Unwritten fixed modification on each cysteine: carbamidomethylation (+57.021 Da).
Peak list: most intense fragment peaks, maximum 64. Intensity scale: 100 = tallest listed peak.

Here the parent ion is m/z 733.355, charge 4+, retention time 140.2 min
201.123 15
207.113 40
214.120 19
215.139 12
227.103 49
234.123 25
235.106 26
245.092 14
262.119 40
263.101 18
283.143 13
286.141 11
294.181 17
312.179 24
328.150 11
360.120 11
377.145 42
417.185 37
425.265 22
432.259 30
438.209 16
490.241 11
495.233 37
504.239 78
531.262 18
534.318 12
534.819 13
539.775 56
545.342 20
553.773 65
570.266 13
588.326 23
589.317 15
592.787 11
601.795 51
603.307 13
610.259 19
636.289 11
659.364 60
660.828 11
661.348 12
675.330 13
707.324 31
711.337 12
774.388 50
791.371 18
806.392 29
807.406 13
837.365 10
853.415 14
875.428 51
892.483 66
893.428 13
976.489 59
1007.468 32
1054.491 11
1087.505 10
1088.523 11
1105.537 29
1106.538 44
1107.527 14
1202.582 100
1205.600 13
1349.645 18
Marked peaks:
| m/z | ion |
|---|---|
| 312.179 | y2 |
| 425.265 | y3 |
| 588.326 | y4 |
| 659.364 | y5 |
| 774.388 | y6 |
| 875.428 | y7 |
| 976.489 | y8 |
| 1105.537 | y9 |
| 1202.582 | y10 |
| 601.795 | y10++ |
| 1349.645 | y11 |
| 675.330 | y11++ |
| 286.141 | b3 |
| 570.266 | b5 |
| 707.324 | b6 |
| 806.392 | b7 |
| 893.428 | b8 |
| 1007.468 | b9 |
| 504.239 | b9++ |
| 1106.538 | b10 |
| 553.773 | b10++ |
| 1205.600 | b11 |
| 603.307 | b11++ |
| 791.371 | b14++ |
| 1087.505 | y9-H2O |
| 592.787 | y10-H2O++ |
| 1054.491 | y18-NH3++ |
| 438.209 | b8-H2O++ |
| 495.233 | b9-H2O++ |
| 1088.523 | b10-H2O |
| 207.113 | int. AY-CO |
| 214.120 | int. NV |
| 227.103 | int. PE |
| 234.123 | int. NF-CO |
| 235.106 | int. AY |
| 262.119 | int. NF |
| 263.101 | int. DF |
| 328.150 | int. PET |
| 377.145 | int. NFD |
Best candidate: GIDFHHVSNVVNFDFPETTDAYIHR
Assignment confidence: secure
PTMs: none | Molecular formula: C133H188N36O40 | Calculated mass: 2929.3784 Da | Intensity explained: 72% | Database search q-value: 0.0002 | Species: Caenorhabditis elegans | Measured neutral mass: 2929.391 Da | Order taken from the database: G1-D3, F4-H5, N12-D14, H24-R25

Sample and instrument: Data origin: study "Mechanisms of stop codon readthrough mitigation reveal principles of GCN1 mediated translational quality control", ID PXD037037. Species in the dataset: Caenorhabditis elegans and Homo sapiens. Digestion was done with trypsin. Mass spectrometer Q Exactive HF, fragmentation HCD.